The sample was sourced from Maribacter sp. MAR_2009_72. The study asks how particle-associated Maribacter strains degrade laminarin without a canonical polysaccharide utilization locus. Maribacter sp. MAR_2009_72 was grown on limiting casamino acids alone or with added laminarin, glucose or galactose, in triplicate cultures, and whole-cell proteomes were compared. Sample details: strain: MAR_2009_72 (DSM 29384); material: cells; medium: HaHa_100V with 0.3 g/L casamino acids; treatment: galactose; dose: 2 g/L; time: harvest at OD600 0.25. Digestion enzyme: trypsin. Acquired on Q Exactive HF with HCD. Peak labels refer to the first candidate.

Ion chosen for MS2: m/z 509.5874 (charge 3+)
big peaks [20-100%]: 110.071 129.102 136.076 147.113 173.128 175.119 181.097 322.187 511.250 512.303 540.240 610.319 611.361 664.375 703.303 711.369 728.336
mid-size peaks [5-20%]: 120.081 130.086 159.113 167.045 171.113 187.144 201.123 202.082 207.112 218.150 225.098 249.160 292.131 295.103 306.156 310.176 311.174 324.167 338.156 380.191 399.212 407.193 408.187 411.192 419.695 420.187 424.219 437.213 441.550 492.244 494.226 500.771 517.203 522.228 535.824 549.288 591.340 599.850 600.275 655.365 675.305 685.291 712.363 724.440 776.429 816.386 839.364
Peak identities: 110.07 -> immonium H; 129.10 -> y1-H2O; 130.09 -> y1-NH3; 136.08 -> immonium Y; 147.11 -> y1; 159.11 -> a2; 173.13 -> int TV-CO; 201.12 -> int TV; 202.08 -> int SN; 225.10 -> int HS; 306.16 -> b3-H2O; 310.18 -> y2; 324.17 -> b3; 407.19 -> y3-NH3; 424.22 -> y3; 494.23 -> y4-NH3; 511.25 -> y4; 517.20 -> int HSEY; 522.23 -> b5-H2O; 540.24 -> b5; 610.32 -> y5; 675.31 -> a6; 685.29 -> b6-H2O; 703.30 -> b6; 711.37 -> y6; 816.39 -> b7
First choice: SVHSEYLTVSNYK
Posterior probability: 0.99
Formula: C68H103N17O23 | Calculated monoisotopic mass: 1525.7413 Da | Precursor mass error: -0.6 ppm | Matched intensity: 56% | Bond coverage: 9 of 12 | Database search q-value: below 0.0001 | Neutral mass: 1525.740 Da | Order taken from the database: S1-H3, S4-E5